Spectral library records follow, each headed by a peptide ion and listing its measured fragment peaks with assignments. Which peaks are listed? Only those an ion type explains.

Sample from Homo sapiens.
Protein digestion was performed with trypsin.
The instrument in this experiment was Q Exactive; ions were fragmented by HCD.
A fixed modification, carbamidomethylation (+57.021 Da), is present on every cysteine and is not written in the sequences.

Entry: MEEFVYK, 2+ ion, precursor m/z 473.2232
(72.082, 44) [immonium V]
(84.081, 7) [immonium K-NH3]
(102.056, 4) [immonium E]
(104.053, 100) [immonium M]
(120.081, 16) [immonium F]
(129.102, 19) [y1-H2O]
(130.086, 7) [y1-NH3]
(136.076, 11) [immonium Y]
(147.113, 24) [y1]
(233.095, 31) [a2]
(261.090, 17) [b2]
(292.166, 3) [y2-H2O]
(310.176, 23) [y2]
(376.185, 4) [internal-EFV]
(388.152, 3) [internal-EEF-H2O]
(390.134, 3) [b3]
(406.161, 5) [internal-EEF]
(409.243, 6) [y3]
(556.312, 8) [y4]
(667.350, 4) [y5-H2O]
(685.355, 20) [y5]
(796.395, 4) [y6-H2O]
(814.398, 20) [y6]
Conf.: near certain, 99%

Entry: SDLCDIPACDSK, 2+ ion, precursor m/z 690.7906
(129.102, 15) [y1-H2O]
(133.043, 13) [immonium C(cam)]
(147.113, 14) [y1]
(203.066, 13) [b2]
(234.144, 7) [y2]
(316.150, 17) [b3]
(389.148, 20) [internal-DLC]
(397.207, 17) [internal-DIPA]
(444.155, 10) [internal-PACD]
(509.200, 7) [y4]
(573.195, 6) [b5-H2O]
(591.207, 17) [b5]
(677.291, 100) [y6]
(790.375, 13) [y7]
(905.401, 22) [y8]
(1065.432, 16) [y9]
Conf.: near certain, 99%